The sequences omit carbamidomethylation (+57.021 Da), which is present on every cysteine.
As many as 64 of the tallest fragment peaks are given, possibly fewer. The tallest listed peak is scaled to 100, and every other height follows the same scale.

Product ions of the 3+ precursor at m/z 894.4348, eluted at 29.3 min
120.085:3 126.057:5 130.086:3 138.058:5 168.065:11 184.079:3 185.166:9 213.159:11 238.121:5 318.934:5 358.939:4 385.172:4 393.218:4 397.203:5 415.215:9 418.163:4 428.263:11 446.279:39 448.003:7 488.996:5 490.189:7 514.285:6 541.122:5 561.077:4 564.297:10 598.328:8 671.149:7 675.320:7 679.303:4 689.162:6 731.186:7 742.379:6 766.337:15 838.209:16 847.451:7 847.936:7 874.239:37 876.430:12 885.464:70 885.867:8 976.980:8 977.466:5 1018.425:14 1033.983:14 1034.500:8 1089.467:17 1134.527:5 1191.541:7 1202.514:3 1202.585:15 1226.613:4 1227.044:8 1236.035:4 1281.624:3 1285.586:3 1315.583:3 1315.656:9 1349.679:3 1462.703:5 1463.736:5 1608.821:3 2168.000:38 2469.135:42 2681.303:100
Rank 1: LVSDVTNDDLFFLLAHDSDQFNR
Conf.: 0.99
Modifications: none
Elemental formula: C119H177N31O40
Theoretical neutral mass: 2680.2769 Da
Bond coverage: 12 of 22
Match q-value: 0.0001
Fragment ions: 185.166: a2, 213.159: b2, 397.203: b4-H2O, 415.215: b4, 514.285: b5, 564.297: y4, 679.303: y5, 766.337: y6, 1018.425: y8, 1033.983: y17++, 1089.467: y9, 1191.541: y20++, 1315.656: y11, 1462.703: y12, 2168.000: y18, 2469.135: y21

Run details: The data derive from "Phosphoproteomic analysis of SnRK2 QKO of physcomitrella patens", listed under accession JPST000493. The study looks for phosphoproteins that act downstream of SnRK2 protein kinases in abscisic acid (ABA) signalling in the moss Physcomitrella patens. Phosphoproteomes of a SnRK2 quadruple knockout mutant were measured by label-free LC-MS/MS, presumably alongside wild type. Recorded for this sample: organism: Physcomitrella patens. Proteolysis was carried out with trypsin. The mass spectrometer was TripleTOF 5600.